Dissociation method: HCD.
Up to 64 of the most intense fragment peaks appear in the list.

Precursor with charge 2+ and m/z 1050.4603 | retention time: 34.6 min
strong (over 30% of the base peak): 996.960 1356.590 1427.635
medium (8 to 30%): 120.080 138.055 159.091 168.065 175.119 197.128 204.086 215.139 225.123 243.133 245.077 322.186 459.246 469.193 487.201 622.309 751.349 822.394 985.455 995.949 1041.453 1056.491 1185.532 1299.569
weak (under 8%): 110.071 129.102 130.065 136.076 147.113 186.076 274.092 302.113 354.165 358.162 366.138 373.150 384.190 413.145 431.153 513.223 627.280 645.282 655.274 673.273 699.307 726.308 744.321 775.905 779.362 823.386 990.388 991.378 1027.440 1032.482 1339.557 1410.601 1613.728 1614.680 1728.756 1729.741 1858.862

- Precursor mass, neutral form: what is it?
  2098.906 Da, i.e. (m/z − 1.00728) × 2.

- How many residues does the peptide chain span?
  17 residues.

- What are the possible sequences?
  ELEDWAGNEAYAEYHFR
How sure: firm

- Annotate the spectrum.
  immonium H (110.07); immonium F (120.08); immonium Y (136.08); immonium W (159.09); y1 (175.12); a2 (215.14); b2-H2O (225.12); b2 (243.13); ED internal (245.08); DW internal (302.11); y2 (322.19); b3-H2O (354.17); LED internal (358.16); DWA internal (373.15); EDW-H2O internal (413.15); EDW internal (431.15); y3 (459.25); b4-H2O (469.19); b4 (487.20); y4 (622.31); b5-H2O (655.27); b5 (673.27); b6-H2O (726.31); b6 (744.32); y5 (751.35); y6 (822.39); y7 (985.46); precursor-H2O^2+ (1041.45); y8 (1056.49); y9 (1185.53); y10 (1299.57); y11-NH3 (1339.56); y11 (1356.59); y12-NH3 (1410.60); y12 (1427.64); y13 (1613.73); y14 (1728.76)

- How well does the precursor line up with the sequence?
  Calculation gives m/z 1050.4583, hence an error of +1.9 ppm.

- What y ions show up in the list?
  y1, y2, y3, y4, y5, y6, y7, y8, y9, y10, y11, y12, y13 and y14.

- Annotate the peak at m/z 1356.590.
  Identity of m/z 1356.590: y11 - the last 11 residues (GNEAYAEYHFR), charge 1+.